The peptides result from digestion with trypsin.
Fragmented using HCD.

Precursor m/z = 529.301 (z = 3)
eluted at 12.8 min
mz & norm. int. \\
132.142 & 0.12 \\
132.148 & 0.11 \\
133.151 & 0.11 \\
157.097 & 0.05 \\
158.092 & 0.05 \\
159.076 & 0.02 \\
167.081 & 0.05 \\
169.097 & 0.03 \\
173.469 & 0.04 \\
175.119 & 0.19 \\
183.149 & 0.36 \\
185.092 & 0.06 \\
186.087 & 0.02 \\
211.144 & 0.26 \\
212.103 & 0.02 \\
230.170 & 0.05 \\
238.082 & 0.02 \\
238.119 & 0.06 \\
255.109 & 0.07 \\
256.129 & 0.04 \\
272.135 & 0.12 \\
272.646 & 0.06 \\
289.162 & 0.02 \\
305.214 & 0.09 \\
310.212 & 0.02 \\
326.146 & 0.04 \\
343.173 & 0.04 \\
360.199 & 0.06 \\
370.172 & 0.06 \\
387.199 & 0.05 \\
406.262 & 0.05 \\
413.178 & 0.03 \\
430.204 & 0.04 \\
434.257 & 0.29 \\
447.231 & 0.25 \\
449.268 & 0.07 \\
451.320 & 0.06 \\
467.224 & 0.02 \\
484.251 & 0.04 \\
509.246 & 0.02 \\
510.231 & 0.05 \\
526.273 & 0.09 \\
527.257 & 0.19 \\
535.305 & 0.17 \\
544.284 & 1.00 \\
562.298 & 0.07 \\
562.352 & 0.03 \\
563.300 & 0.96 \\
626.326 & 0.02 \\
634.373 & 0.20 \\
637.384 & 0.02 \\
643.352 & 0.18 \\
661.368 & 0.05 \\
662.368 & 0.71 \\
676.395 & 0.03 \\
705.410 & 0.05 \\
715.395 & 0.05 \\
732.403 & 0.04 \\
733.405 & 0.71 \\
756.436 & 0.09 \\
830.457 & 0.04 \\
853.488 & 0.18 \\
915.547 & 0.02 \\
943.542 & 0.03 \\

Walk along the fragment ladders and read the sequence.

The precursor ion (m/z 529.301, charge 3+) has a neutral mass of 1584.881 Da.

We read the y series from the C-terminus, starting from water plus a proton (19.018):
y1 175.119: +156.101 = R
y2 289.162: +114.043 = N
y3 360.199: +71.037 = A
y4 447.231: +87.032 = S
y5 544.284: +97.053 = P
y6 643.352: +99.068 = V
y7 756.436: +113.084 = L/I
y8 853.488: +97.052 = P
MH+ minus the last y ion: 732.40 = an open gap

b series (read from the N-terminus; start 1.007, a proton):
b1 434.257: +433.250 = E with the terminal +304.21
b2 563.300: +129.043 = E
b3 662.368: +99.068 = V
b4 733.405: +71.037 = A
b5 830.457: +97.052 = P
b6 943.542: +113.085 = L/I

The match is the peptide [+304.2054]-EEVAPLVPSANR. Its calculated mass is 1584.878 Da. Telling L from I takes more than these masses.

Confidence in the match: 0.99
Explained peaks: 544.28 -> y5, 563.30 -> b2, 662.37 -> b3, 733.41 -> b4, 183.15 -> internal PL-28, 434.26 -> b1, 211.14 -> internal PL, 447.23 -> y4, 634.37 -> a3, 175.12 -> y1, 527.26 -> y5-17, 643.35 -> y6, 853.49 -> y8, 535.31 -> a2, 272.14 -> y2-17, 526.27 -> y5-18, 756.44 -> y7, 305.21 -> cleaved tag, 370.17 -> internal PSAN, 185.09 -> internal PS, 360.20 -> y3, 272.65 -> y5(2+), 238.12 -> internal PSA-18, 158.09 -> y1-17, 705.41 -> a4, 406.26 -> a1, 715.40 -> b4-18, 167.08 -> internal PS-18, 157.10 -> internal PS-28, 430.20 -> y4-17, 343.17 -> y3-17, 256.13 -> internal PSA, 830.46 -> b5, 943.54 -> b6, 169.10 -> internal AP, 310.21 -> internal PLV, 186.09 -> internal AN, 159.08 -> internal SA, 915.55 -> a6, 289.16 -> y2, 626.33 -> y6-17